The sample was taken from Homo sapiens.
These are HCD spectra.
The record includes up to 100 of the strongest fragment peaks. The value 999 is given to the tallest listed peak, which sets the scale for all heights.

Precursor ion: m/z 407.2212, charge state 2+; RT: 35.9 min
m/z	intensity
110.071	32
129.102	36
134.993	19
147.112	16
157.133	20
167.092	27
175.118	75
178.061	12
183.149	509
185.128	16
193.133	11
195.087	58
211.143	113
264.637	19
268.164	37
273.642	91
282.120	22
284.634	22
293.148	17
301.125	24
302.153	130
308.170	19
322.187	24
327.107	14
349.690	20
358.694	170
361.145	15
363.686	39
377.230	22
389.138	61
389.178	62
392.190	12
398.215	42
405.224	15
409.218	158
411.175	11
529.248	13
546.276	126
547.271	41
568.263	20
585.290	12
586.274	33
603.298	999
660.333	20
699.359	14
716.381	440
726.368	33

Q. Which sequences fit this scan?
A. PLGHSFR (0.99)

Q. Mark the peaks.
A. 603.298 is y5 | 183.149 is a2 | 716.381 is y6 | 358.694 is y6++ | 409.218 is y3 | 302.153 is y5++ | 546.276 is y4 | 211.143 is b2 | 273.642 is y4++ | 175.118 is y1 | 195.087 is GH internal | 398.215 is p-H2O++ | 268.164 is b3 | 586.274 is y5-NH3 | 110.071 is Imm-H | 167.092 is GH-CO internal | 322.187 is y2 | 282.120 is GHS internal | 377.230 is a4 | 349.690 is y6-H2O++ | 264.637 is y4-H2O++ | 308.170 is LGH internal | 293.148 is y5-H2O++ | 405.224 is b4 | 699.359 is y6-NH3 | 529.248 is y4-NH3 | 585.290 is y5-H2O | 392.190 is y3-NH3 | 193.133 is b2-H2O

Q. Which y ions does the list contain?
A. y1, y2, y3, y4, y5 and y6.